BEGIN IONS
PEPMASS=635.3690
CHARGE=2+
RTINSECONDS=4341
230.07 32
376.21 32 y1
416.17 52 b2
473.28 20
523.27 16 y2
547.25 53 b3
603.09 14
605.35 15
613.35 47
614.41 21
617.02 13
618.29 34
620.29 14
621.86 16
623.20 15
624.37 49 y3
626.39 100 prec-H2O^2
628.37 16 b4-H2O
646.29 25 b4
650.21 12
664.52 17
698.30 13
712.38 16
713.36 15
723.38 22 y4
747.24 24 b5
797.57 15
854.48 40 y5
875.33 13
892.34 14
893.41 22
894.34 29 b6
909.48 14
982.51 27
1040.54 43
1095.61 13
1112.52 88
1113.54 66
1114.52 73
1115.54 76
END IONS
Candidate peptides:
1. [+229.1629]-GEMVTFK[+229.1629] - very strong
Explained intensity: 37%
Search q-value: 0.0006
From protein: Integrin alpha-1 (ITGA1, P56199)
Organism: Homo sapiens

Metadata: The biological material was derived from Homo sapiens. For digestion, trypsin was used. Fragmentation was carried out by CID, with Orbitrap Fusion as the instrument. Fragment m/z values are accurate only to about 0.5.